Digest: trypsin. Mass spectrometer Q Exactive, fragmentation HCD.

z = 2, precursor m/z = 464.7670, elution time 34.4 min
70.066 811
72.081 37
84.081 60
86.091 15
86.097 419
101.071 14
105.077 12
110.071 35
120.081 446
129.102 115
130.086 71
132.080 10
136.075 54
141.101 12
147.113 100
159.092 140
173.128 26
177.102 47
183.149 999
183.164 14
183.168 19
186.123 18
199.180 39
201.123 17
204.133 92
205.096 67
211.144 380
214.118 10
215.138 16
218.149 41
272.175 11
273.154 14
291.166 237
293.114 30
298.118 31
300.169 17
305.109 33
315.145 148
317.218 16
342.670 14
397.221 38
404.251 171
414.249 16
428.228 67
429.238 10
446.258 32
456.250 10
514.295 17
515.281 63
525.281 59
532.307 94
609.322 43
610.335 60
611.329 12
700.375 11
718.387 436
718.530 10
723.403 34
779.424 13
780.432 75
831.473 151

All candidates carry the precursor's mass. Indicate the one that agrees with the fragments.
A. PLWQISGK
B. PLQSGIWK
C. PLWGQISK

Choose A, PLWQISGK.

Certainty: confident
Fragment matches: 183.149 is a2, 70.066 is Imm-P, 718.387 is y6, 86.097 is Imm-L/I, 211.144 is b2, 291.166 is y3, 404.251 is y4, 831.473 is y7, 315.145 is int(WQ), 159.092 is Imm-W, 129.102 is y1-H2O, 147.113 is y1, 532.307 is y5, 204.133 is y2, 130.086 is y1-NH3, 428.228 is int(LWQ), 515.281 is y5-NH3, 84.081 is Imm-K-NH3, 525.281 is b4, 397.221 is b3, 173.128 is int(IS-CO), 186.123 is y2-H2O, 514.295 is y5-H2O, 300.169 is int(LW), 201.123 is int(IS), 273.154 is y3-H2O, 101.071 is Imm-Q, 700.375 is y6-H2O, 272.175 is int(LW-CO), 456.250 is parent-NH3++